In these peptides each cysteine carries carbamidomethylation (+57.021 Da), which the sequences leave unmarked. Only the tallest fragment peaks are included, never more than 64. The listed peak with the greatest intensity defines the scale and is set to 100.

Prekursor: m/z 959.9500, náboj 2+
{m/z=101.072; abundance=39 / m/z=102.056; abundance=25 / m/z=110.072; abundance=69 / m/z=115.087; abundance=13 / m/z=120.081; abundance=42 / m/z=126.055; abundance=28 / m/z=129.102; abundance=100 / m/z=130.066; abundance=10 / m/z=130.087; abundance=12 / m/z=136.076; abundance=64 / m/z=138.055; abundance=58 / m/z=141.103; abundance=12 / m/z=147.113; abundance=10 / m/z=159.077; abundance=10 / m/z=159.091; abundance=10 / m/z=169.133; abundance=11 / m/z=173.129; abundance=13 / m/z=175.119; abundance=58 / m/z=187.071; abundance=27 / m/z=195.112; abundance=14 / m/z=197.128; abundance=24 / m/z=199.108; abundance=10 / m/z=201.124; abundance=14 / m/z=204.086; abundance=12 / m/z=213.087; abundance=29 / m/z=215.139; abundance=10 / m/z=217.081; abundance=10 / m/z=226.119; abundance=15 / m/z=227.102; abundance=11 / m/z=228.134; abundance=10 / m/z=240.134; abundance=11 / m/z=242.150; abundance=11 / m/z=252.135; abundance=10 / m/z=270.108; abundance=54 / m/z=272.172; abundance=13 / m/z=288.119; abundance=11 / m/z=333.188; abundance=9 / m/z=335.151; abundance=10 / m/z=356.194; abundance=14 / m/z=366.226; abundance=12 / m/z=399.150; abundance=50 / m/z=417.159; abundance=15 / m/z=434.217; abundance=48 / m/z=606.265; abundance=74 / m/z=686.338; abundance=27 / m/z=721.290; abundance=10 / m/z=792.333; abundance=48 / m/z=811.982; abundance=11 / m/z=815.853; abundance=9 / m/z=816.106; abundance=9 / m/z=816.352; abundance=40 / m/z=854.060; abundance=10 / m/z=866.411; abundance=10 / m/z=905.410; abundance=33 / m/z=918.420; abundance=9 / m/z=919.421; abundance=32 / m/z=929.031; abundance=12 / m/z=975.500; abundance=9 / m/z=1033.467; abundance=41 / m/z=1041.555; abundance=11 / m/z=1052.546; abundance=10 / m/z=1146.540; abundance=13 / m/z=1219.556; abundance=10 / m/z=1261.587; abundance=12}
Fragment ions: y1 +R 175.119; y2 +C 335.151; y3 +V 434.217; y5 +GD 606.265; y6 +D 721.290; y7 +A 792.333; y8 +I 905.410; y9 +Q 1033.467; y10 +I 1146.540; y11 +N(+0.98) 1261.587; b2 +DA 187.071; b3 +T 288.119; b4 +E 417.159; b3-18 270.108; b4-18 399.150; a2 159.077; imm(Q) 101.072; imm(E) 102.056
Call: DATEIQN(+0.98)IQIADGDVCR
Estimated probability: 50%
Other possibilities: DATEIQNIQIADGDVCR isolated at M+1 35%; DATEIQ(+0.98)NIQIADGDVCR 5%
From protein: Vacuolar protein sorting-associated protein 26C (VPS26C, O14972)
Residues: 228-244
Species: Homo sapiens

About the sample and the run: Sample species: Homo sapiens. The sample: material: peripheral blood mononuclear cells; treatment: untreated control; extract: nuclear proteins; method: Q Exactive LC-MS/MS. The proteins had been digested by trypsin. Fragmentation = HCD.